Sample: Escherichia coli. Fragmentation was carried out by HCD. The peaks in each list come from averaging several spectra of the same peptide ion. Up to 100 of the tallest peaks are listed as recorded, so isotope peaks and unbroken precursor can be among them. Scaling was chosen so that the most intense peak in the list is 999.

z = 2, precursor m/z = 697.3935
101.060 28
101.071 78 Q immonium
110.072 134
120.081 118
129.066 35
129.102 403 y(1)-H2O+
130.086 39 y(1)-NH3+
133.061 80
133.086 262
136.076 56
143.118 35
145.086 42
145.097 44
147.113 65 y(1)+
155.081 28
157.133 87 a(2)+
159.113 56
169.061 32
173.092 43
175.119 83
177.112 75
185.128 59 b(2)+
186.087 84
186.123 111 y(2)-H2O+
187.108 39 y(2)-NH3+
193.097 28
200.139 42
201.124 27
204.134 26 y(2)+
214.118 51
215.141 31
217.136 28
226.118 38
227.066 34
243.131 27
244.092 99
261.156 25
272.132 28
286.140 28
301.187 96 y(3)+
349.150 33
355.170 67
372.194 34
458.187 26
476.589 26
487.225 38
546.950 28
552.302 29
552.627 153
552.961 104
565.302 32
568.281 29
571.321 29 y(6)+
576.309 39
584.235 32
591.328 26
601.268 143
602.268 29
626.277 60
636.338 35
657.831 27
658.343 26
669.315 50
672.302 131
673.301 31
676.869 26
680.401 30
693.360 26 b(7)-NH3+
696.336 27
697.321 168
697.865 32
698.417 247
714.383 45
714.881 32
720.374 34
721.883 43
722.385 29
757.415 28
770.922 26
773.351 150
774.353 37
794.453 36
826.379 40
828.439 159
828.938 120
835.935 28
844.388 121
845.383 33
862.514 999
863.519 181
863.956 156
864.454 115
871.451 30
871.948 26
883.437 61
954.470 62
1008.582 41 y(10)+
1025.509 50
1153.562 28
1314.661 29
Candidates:
1) AINSPLNIAAQPGK, 90%
Molecular formula: C61H104N18O19
Monoisotopic mass: 1392.7725 Da
Bond coverage: 6 of 13
From protein: Putrescine importer PuuP (puuP, P76037)
Protein positions: 2-15
Order taken from the database: A1-I2, N3-S4, P5-I8, A9-Q11